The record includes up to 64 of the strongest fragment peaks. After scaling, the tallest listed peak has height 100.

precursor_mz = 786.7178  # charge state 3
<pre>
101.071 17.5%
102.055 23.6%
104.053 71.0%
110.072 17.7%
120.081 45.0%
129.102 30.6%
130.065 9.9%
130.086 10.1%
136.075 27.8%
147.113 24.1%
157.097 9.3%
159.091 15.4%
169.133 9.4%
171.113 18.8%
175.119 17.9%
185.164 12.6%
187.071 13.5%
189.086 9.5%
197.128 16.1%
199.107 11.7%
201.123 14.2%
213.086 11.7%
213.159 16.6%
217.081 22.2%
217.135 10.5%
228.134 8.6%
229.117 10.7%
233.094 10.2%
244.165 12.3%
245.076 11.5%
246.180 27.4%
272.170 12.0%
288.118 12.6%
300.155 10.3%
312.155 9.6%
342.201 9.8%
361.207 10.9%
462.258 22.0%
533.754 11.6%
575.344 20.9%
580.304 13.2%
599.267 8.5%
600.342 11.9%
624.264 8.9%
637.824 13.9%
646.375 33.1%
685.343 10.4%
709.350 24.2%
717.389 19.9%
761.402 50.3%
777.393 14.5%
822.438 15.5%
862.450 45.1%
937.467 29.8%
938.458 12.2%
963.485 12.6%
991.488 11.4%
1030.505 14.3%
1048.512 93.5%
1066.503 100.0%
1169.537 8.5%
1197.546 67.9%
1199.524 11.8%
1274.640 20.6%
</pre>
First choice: SEIIHELDEMIGETN[Deamidated]ALTDVK (prob. 0.99)
Modifications: deamidation on N15
Calculated mass: 2357.1308 Da
Mass error: +0.3 ppm
Matched intensity: 71%
Backbone bonds with an ion: 17 of 20
Observed mass: 2357.132 Da
Fragment assignments:
147.113: y(1) +K
246.180: y(2) +V
361.207: y(3) +D
462.258: y(4) +T
575.344: y(5) +L
646.375: y(6) +A
761.402: y(7) +N[Deamidated]
862.450: y(8) +T
991.488: y(9) +E
1048.512: y(10) +G
217.081: b(2) +SE
580.304: b(5) +IIH
709.350: b(6) +E
822.438: b(7) +L
937.467: b(8) +D
1066.503: b(9) +E
533.754: b(9)++
1197.546: b(10) +M
599.267: b(10)++
129.102: y(1)-H2O
130.086: y(1)-NH3
1030.505: y(10)-H2O
1274.640: y(12)-H2O
637.824: y(12)-H2O++
312.155: b(3)-H2O
189.086: a(2)
171.113: int. IG
187.071: int. GE
201.123: int. LD-CO
229.117: int. LD
245.076: int. DE
288.118: int. GET
300.155: int. IGE
102.055: imm E
104.053: imm M
110.072: imm H

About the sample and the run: The sample originates from Homo sapiens. Sample conditions: material: ejaculated spermatozoa. Proteins were proteolysed with trypsin. Fragmentation mode: HCD.